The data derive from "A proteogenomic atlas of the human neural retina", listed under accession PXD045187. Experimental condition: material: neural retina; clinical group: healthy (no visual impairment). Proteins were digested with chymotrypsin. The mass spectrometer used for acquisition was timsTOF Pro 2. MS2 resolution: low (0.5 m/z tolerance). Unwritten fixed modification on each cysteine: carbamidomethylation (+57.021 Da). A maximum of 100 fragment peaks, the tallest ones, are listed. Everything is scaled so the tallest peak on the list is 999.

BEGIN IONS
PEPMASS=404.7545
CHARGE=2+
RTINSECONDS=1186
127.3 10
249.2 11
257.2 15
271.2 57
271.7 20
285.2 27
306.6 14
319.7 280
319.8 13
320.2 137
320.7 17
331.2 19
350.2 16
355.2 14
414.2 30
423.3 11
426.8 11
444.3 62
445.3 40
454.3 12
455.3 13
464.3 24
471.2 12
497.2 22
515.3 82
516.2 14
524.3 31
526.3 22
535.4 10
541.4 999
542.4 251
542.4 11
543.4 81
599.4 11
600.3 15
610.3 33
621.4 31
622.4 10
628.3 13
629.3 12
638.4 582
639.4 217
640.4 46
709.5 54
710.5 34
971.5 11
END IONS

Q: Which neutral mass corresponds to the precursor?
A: It is 807.494 Da, since (m/z − 1.00728) × 2 gives that value.

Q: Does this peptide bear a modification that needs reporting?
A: No reportable modification.

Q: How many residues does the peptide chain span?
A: A total of 8 residues.

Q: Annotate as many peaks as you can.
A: 331.2: y3 +RVG | 444.3: y4 +L | 541.4: y5 +P | 271.2: y5++ | 638.4: y6 +P | 319.7: y6++ | 709.5: y7 +A | 524.3: y5-NH3 | 621.4: y6-NH3 | 542.4: y5 iso1 | 622.4: y6-NH3 iso1 | 639.4: y6 iso1

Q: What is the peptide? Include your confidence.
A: VAPPLRVG
Posterior probability: 99%

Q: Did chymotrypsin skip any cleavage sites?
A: No cut occurred after L5, so the count is 1.

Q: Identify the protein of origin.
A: U6 snRNA-associated Sm-like protein LSm3 (LSM3, P62310), residues 95 to 102.